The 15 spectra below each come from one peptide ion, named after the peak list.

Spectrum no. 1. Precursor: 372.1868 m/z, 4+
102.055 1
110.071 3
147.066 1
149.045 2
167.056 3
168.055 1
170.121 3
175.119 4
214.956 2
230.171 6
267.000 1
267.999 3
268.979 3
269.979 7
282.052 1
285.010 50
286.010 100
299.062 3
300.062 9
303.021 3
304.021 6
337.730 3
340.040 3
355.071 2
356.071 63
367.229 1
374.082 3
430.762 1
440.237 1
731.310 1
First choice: [TMT6plex]-HTSSLC[Carbamidomethyl]MHQR (confidence 0.90)
Ion assignments:
230.171 → cleaved tag
175.119 → y1
110.071 → imm H
367.229 → b1
731.310 → y5
440.237 → y3

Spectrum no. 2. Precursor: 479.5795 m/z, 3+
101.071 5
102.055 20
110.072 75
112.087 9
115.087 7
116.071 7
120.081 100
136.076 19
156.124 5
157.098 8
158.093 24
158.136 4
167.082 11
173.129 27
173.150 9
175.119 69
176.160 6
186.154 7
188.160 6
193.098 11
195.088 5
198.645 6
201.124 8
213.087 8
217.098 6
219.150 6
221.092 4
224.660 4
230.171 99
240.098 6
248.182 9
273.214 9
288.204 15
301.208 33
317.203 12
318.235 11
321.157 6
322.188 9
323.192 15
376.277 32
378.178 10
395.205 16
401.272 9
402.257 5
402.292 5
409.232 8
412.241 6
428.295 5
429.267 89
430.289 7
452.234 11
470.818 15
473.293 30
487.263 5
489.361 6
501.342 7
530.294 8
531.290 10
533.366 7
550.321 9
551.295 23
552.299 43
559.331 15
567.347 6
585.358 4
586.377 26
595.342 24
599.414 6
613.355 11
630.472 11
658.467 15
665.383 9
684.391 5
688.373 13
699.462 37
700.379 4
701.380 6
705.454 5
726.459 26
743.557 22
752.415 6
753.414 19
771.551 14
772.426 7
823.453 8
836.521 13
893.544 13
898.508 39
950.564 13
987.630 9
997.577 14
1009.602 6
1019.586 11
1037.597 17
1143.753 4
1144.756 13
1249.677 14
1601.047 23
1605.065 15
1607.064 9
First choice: [TMT6plex]-SIEEAM[Oxidation]NEIR (confidence 0.90)
Ion assignments:
230.171 → cleaved tag
175.119 → y1
158.093 → y1-NH3
102.055 → imm E
288.204 → y2
559.331 → b3
688.373 → b4
317.203 → b1
531.290 → y4
112.087 → imm R-NH3
430.289 → b2
402.292 → a2

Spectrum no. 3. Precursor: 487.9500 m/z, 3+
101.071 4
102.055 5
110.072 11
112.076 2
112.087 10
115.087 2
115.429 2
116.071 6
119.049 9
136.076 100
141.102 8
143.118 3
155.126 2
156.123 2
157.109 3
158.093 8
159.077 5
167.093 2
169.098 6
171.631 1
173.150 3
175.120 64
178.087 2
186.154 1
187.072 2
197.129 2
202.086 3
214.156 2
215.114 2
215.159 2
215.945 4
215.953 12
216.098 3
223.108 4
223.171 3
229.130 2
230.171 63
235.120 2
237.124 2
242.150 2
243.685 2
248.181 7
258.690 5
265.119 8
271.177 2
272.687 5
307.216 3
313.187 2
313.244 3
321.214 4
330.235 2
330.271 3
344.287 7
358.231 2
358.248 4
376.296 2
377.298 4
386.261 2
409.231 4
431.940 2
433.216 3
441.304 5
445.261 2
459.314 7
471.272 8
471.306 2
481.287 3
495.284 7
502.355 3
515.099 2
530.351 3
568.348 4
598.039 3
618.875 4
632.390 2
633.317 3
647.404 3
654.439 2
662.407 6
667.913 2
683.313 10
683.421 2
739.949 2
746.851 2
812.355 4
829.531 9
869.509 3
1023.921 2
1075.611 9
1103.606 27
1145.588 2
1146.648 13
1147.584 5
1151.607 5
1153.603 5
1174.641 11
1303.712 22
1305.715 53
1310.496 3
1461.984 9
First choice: [TMT6plex]-GAK[TMT6plex]NC[Carbamidomethyl]NAIR (confidence 0.99)
Ion assignments:
175.120 → y1
230.171 → cleaved tag
1103.606 → b6
1146.648 → a7
1174.641 → b7
112.087 → imm R-NH3
1075.611 → a6
829.531 → b4
158.093 → y1-NH3
495.284 → b5 2+
358.248 → b3 2+
633.317 → y5
157.109 → y1-H2O
271.177 → y2-NH3
330.235 → a2
358.231 → b2

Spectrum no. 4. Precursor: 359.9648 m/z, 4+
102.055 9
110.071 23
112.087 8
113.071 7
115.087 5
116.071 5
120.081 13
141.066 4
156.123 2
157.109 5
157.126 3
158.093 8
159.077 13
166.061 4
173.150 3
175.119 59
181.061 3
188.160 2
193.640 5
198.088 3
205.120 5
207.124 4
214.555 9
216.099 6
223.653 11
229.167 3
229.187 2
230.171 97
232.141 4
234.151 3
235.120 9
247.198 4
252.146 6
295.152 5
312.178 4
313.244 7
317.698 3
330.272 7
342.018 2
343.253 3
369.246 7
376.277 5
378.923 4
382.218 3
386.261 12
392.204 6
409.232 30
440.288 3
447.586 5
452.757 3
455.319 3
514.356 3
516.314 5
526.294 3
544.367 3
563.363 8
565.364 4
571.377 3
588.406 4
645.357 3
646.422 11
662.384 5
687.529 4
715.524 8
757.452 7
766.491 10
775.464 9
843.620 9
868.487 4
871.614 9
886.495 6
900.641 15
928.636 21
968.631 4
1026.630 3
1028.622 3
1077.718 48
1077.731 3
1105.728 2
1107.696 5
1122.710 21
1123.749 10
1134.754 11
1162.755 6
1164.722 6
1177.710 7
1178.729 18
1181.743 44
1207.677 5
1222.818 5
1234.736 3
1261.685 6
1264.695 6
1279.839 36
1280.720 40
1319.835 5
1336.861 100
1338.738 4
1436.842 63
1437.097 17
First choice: [TMT6plex]-RFEEGK[TMT6plex]GR (confidence 0.90)
Ion assignments:
230.171 → cleaved tag
1436.842 → p
175.119 → y1
120.081 → imm F
646.422 → y4
775.464 → y5
102.055 → imm E
112.087 → imm R-NH3
158.093 → y1-NH3
757.452 → y5-H2O
886.495 → y6-H2O
516.314 → b2-NH3
193.640 → b1 2+
662.384 → b3
157.109 → y1-H2O
232.141 → y2
526.294 → y7 2+
645.357 → b3-NH3
452.757 → y6 2+

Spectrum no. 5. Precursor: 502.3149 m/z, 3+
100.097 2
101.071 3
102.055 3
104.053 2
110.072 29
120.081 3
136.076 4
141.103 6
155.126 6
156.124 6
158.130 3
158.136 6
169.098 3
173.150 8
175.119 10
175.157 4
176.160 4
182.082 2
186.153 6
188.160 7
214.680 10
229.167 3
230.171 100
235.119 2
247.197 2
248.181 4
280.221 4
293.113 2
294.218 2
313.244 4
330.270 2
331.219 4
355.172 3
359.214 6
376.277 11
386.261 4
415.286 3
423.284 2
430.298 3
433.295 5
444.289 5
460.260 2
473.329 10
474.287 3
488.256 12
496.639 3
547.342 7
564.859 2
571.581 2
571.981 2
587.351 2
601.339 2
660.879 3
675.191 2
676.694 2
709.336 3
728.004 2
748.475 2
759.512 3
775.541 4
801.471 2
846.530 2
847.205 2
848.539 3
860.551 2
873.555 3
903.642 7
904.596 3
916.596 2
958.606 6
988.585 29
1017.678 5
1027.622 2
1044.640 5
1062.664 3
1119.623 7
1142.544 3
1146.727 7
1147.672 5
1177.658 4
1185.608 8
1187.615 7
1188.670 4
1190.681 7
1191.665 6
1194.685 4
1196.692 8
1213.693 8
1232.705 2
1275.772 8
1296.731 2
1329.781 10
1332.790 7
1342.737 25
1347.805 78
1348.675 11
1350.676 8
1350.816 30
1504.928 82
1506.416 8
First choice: [TMT6plex]-EEIK[TMT6plex]NGK[TMT6plex] (confidence 0.90)
Ion assignments:
230.171 → cleaved tag
1504.928 → p
488.256 → b2
376.277 → y1
547.342 → y3
1146.727 → y6
359.214 → b1
958.606 → b4
1017.678 → y5
433.295 → y2
444.289 → y4-NH3 2+
331.219 → a1
904.596 → y4
102.055 → imm E
496.639 → p-NH3 3+
415.286 → y2-H2O
601.339 → b3
460.260 → a2
564.859 → y6-H2O 2+

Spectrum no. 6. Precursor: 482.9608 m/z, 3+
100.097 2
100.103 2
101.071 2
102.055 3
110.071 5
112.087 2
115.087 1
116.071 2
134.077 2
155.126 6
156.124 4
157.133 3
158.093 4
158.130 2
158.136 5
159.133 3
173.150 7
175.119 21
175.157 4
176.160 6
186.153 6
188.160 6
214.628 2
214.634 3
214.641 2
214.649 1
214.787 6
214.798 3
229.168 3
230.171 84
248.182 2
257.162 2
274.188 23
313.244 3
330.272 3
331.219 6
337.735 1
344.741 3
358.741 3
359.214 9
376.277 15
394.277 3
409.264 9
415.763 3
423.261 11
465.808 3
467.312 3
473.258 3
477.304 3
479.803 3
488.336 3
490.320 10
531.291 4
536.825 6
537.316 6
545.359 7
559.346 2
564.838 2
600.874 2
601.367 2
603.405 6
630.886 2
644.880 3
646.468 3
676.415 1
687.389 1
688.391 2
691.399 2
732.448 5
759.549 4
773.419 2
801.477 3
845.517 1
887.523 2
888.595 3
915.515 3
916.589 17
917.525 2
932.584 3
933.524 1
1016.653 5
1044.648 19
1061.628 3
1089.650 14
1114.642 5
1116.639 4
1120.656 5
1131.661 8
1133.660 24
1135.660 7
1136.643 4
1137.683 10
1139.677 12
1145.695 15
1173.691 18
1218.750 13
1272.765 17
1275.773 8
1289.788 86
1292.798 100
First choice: [TMT6plex]-SK[TMT6plex]LEQEVR (confidence 0.98)
Ion assignments:
230.171 → cleaved tag
274.188 → y2
175.119 → y1
1044.648 → b5
1173.691 → b6
1272.765 → b7
916.589 → b4
1145.695 → a6
1016.653 → a5
531.291 → y4
158.093 → y1-NH3
759.549 → a3
394.277 → b3 2+
888.595 → a4
646.468 → a2
102.055 → imm E
112.087 → imm R-NH3
257.162 → y2-NH3
101.071 → imm Q
773.419 → y6
337.735 → b2 2+

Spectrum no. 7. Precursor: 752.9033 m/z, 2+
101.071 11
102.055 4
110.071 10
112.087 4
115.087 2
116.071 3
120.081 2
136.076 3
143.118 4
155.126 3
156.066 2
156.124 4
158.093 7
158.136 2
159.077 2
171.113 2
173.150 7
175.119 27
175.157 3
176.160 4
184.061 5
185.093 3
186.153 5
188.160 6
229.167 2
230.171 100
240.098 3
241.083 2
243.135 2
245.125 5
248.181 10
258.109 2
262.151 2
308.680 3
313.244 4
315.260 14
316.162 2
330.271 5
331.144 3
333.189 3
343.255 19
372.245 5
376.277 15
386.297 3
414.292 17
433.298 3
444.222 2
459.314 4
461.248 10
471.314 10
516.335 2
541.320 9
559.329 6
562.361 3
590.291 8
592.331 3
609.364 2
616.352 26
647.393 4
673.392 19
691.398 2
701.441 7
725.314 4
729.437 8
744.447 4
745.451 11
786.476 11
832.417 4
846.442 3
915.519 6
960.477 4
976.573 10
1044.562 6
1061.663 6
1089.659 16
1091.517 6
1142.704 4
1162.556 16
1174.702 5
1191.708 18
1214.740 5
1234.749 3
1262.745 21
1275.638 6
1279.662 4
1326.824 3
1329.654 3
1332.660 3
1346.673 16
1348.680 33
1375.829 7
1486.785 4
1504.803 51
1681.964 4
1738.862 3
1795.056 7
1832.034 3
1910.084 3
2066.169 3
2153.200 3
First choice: [TMT6plex]-LAMQLEEQASR (confidence 0.99)
Ion assignments:
230.171 → cleaved tag
1504.803 → p
175.119 → y1
343.255 → b1
673.392 → b4
414.292 → b2
1162.556 → y10
315.260 → a1
101.071 → imm Q
786.476 → b5
461.248 → y4
590.291 → y5
158.093 → y1-NH3
1044.562 → b7
1091.517 → y9
915.519 → b6
245.125 → y2-NH3
102.055 → imm E
112.087 → imm R-NH3
960.477 → y8
832.417 → y7
333.189 → y3
386.297 → a2
331.144 → int AMQ
444.222 → y4-NH3
262.151 → y2
316.162 → y3-NH3

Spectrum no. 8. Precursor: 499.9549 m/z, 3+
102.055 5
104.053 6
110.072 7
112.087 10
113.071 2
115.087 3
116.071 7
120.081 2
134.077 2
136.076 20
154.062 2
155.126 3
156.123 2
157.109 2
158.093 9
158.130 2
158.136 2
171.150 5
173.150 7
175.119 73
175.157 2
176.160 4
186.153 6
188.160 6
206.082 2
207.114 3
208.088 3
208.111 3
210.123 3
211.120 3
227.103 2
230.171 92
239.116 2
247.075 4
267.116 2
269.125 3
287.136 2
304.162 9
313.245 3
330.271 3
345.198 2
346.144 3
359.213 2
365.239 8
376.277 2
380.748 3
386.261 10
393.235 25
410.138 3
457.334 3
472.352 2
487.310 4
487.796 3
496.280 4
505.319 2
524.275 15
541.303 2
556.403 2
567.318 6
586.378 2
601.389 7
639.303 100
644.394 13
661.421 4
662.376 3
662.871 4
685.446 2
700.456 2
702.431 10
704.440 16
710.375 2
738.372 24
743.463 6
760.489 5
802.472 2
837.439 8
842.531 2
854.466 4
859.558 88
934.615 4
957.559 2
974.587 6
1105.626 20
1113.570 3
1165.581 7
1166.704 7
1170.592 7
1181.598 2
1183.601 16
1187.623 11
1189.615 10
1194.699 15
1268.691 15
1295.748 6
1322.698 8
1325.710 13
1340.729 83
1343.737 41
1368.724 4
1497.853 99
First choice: [TMT6plex]-YMDVVK[TMT6plex]ER (confidence 0.99)
Ion assignments:
639.303 → b3
1497.853 → p
230.171 → cleaved tag
859.558 → y5
175.119 → y1
393.235 → b1
738.372 → b4
1105.626 → y7
136.076 → imm Y
1194.699 → b6
524.275 → b2
644.394 → y3-NH3
112.087 → imm R-NH3
304.162 → y2
158.093 → y1-NH3
837.439 → b5
365.239 → a1
1166.704 → a6
743.463 → y4-NH3
974.587 → y6
104.053 → imm M
760.489 → y4
102.055 → imm E
487.310 → int K[TMT6plex]E
247.075 → int MD
496.280 → a2
661.421 → y3
346.144 → int MDV
380.748 → y4 2+
457.334 → int VK[TMT6plex]
487.796 → y6 2+
662.376 → b7 2+
556.403 → int VVK[TMT6plex]
157.109 → y1-H2O
287.136 → y2-NH3
586.378 → int VK[TMT6plex]E
685.446 → int VVK[TMT6plex]E
710.375 → a4
957.559 → y6-NH3
842.531 → y5-NH3

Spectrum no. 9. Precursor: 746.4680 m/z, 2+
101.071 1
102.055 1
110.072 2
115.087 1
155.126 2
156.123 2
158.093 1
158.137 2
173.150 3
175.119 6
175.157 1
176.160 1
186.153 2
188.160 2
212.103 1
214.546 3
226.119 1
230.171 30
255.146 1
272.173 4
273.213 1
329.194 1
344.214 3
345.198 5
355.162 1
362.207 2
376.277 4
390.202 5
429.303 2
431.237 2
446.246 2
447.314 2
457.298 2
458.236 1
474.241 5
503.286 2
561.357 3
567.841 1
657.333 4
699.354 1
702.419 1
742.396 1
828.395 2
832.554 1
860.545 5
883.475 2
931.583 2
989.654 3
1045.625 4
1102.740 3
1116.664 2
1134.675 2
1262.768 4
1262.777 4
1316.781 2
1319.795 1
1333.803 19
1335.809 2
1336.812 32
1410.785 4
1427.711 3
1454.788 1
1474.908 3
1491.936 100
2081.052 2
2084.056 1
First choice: [TMT6plex]-C[Carbamidomethyl]LK[TMT6plex]ANAK[TMT6plex] (confidence 0.90)
Ion assignments:
1491.936 → p
230.171 → cleaved tag
860.545 → b3
390.202 → b1
376.277 → y1
1045.625 → b5
1102.740 → y6
989.654 → y5
561.357 → y3
931.583 → b4
362.207 → a1
447.314 → y2
1116.664 → b6
503.286 → b2
429.303 → y2-H2O
832.554 → a3

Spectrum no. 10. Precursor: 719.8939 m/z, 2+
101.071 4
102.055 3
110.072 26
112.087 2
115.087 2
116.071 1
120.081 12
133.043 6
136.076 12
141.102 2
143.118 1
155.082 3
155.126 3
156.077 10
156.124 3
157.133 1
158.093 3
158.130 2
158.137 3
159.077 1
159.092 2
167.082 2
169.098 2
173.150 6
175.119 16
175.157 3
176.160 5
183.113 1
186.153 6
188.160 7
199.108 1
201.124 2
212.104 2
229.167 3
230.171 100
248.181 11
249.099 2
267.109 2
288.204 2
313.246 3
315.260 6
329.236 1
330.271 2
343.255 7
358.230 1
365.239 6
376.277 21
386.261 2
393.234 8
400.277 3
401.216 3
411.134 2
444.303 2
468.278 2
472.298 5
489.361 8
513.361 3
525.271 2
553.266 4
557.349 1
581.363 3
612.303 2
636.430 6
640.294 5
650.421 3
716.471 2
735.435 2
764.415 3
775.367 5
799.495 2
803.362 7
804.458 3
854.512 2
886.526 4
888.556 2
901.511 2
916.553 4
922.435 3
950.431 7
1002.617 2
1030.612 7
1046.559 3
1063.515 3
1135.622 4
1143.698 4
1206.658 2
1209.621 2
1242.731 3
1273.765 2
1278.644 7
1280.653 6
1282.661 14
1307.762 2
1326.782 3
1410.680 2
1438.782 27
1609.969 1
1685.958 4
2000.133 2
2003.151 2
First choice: [TMT6plex]-YC[Carbamidomethyl]SYFLK[TMT6plex] (confidence 0.99)
Ion assignments:
230.171 → cleaved tag
1438.782 → p
376.277 → y1
136.076 → imm Y
120.081 → imm F
393.234 → b1
489.361 → y2
803.362 → b4
950.431 → b5
365.239 → a1
133.043 → imm C(cam)
636.430 → y3
640.294 → b3
775.367 → a4
553.266 → b2
886.526 → y5
1046.559 → y6
922.435 → a5
1063.515 → b6
525.271 → a2
799.495 → y4
411.134 → int C[Carbamidomethyl]SY
612.303 → a3

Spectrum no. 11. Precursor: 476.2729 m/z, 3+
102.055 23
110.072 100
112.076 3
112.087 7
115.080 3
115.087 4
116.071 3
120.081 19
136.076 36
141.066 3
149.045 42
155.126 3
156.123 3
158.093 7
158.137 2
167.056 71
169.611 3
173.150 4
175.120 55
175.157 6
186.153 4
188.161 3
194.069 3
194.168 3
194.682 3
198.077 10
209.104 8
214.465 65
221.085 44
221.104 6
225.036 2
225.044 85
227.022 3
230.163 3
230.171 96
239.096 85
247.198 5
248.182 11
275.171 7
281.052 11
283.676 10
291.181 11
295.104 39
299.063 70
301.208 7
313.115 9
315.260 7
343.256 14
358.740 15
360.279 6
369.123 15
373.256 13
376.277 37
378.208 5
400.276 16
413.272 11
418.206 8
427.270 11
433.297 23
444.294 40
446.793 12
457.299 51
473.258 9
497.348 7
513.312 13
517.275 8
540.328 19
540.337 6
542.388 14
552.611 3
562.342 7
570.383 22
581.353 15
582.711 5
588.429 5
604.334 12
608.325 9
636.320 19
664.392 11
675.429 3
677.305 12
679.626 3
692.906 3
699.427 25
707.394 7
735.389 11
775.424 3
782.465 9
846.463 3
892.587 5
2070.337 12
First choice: [TMT6plex]-LNIEM[Oxidation]HAVVR (confidence 0.99)
Ion assignments:
110.072 → imm H
230.171 → cleaved tag
175.120 → y1
457.299 → b2
444.294 → y4
699.427 → b4
102.055 → imm E
570.383 → b3
581.353 → y5
542.388 → a3
343.256 → b1
373.256 → y3
291.181 → y5 2+
664.392 → y6-CH4SO
427.270 → y4-NH3
782.465 → b5-CH4SO
315.260 → a1
158.093 → y1-NH3
112.087 → imm R-NH3
846.463 → b5

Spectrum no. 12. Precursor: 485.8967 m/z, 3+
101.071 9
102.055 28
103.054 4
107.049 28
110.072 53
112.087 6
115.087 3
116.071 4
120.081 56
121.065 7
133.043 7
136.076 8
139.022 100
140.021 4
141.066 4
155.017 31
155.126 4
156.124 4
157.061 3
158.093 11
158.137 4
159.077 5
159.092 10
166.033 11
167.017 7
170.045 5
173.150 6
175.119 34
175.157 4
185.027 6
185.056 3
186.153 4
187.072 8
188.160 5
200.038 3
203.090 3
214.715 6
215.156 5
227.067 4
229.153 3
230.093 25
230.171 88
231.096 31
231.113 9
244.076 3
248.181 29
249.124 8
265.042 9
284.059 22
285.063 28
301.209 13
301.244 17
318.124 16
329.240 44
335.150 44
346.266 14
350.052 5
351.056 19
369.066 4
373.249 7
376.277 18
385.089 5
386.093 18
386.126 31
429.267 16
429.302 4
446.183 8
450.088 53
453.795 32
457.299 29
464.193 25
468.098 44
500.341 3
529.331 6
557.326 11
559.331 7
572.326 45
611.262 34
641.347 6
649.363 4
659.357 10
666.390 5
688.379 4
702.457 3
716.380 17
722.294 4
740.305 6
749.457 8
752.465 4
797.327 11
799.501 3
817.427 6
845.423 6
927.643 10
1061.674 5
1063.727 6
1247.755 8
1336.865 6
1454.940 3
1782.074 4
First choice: [TMT6plex]-VQDSGEFEC[Carbamidomethyl]R (confidence 0.99)
Ion assignments:
230.171 → cleaved tag
120.081 → imm F
572.326 → b3
329.240 → b1
335.150 → y2
611.262 → y4
175.119 → y1
457.299 → b2
102.055 → imm E
464.193 → y3
301.244 → a1
716.380 → b5
318.124 → y2-NH3
797.327 → y6
158.093 → y1-NH3
659.357 → b4
101.071 → imm Q
446.183 → y3-H2O
133.043 → imm C(cam)
817.427 → a6
845.423 → b6
112.087 → imm R-NH3
641.347 → b4-H2O
740.305 → y5
722.294 → y5-H2O
429.302 → a2

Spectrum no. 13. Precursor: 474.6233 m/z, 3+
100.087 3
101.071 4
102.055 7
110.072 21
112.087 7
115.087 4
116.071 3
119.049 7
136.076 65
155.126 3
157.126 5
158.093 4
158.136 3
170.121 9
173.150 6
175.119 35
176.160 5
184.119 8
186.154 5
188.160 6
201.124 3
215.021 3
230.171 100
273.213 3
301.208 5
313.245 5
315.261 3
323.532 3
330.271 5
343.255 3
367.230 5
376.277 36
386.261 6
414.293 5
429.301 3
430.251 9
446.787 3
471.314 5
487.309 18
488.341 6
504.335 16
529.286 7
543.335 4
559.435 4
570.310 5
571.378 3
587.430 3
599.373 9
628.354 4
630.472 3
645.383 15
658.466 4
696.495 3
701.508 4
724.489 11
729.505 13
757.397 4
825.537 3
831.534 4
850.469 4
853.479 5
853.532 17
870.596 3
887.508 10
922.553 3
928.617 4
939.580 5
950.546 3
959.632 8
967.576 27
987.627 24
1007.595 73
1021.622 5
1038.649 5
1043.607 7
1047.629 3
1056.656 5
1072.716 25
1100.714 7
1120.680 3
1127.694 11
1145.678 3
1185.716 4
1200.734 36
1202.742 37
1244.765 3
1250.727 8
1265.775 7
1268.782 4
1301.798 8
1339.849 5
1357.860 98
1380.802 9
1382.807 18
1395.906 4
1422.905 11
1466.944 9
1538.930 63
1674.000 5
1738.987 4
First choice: [TMT6plex]-AEISK[TMT6plex]IM[Oxidation]R (confidence 0.90)
Ion assignments:
230.171 → cleaved tag
175.119 → y1
1072.716 → a6
987.627 → b5
430.251 → b2
959.632 → a5
112.087 → imm R-NH3
102.055 → imm E
1100.714 → b6
301.208 → b1
928.617 → y6-CH4SO
158.093 → y1-NH3
543.335 → b3
273.213 → a1

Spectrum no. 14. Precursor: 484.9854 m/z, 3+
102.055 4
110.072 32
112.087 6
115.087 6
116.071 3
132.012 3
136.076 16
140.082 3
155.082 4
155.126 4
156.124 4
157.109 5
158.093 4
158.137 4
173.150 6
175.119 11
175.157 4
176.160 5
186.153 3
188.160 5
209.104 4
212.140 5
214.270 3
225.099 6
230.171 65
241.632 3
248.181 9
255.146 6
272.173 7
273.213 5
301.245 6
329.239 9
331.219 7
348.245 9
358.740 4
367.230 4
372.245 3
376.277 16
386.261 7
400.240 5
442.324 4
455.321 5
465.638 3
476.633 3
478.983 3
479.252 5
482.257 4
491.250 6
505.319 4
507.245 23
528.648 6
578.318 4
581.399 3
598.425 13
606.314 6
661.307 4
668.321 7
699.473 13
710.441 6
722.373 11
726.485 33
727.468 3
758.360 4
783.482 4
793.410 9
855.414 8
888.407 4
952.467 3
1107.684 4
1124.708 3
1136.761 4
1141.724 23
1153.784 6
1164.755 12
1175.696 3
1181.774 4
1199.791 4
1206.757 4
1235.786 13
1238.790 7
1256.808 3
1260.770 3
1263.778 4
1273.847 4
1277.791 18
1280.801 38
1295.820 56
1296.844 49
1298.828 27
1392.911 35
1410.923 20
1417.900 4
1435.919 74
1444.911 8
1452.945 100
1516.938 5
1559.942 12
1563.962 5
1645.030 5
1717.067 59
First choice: [TMT6plex]-VIREPK[TMT6plex]PR (confidence 0.90)
Ion assignments:
1452.945 → p
230.171 → cleaved tag
726.485 → y4
699.473 → a4
598.425 → b3
1164.755 → b6-NH3
175.119 → y1
329.239 → b1
272.173 → y2
112.087 → imm R-NH3
255.146 → y2-NH3
301.245 → a1
710.441 → b4-NH3
1153.784 → a6
157.109 → y1-H2O
1107.684 → y7-NH3
102.055 → imm E
1181.774 → b6
442.324 → b2
158.093 → y1-NH3
1124.708 → y7
581.399 → b3-NH3
478.983 → p-H2O 3+
727.468 → b4

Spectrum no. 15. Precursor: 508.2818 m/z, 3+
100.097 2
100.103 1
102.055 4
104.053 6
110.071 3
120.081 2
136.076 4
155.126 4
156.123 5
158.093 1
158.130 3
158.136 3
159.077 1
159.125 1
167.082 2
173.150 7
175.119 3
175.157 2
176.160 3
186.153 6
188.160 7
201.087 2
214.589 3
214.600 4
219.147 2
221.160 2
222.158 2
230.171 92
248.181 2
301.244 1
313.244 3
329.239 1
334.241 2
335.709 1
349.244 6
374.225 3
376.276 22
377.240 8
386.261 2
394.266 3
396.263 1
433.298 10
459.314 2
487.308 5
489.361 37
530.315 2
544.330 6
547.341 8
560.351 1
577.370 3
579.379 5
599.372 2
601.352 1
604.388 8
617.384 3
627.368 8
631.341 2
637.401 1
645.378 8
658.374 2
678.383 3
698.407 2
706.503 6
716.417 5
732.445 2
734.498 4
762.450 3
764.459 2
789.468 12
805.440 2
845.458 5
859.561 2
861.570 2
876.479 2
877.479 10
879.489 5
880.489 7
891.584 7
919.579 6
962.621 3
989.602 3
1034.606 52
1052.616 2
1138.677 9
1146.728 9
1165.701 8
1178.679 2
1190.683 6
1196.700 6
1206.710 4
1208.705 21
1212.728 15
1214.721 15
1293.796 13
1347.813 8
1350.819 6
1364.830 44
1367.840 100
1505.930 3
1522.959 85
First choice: [TMT6plex]-SGLGTAEMNGK[TMT6plex] (confidence 0.90)
Ion assignments:
230.171 → cleaved tag
376.276 → y1
433.298 → y2
627.368 → b5-H2O
547.341 → y3
645.378 → b5
544.330 → b4
104.053 → imm M
845.458 → b7
487.308 → b3
716.417 → b6
102.055 → imm E
374.225 → b2
617.384 → a5
678.383 → y4
530.315 → y3-NH3
698.407 → b6-H2O
459.314 → a3

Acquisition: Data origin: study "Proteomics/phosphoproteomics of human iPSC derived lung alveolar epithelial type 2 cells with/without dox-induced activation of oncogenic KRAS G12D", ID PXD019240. This one is from Homo sapiens. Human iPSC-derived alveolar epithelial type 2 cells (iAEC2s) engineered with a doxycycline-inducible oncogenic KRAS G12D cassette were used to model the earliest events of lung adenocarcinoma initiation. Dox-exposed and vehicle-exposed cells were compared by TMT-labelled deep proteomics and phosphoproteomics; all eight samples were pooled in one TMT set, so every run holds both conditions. Enzyme: trypsin. Spectrometer: Q Exactive HF-X. Peaks come from MaxQuant's processed lists, in which most multiply charged fragments are given as 1+.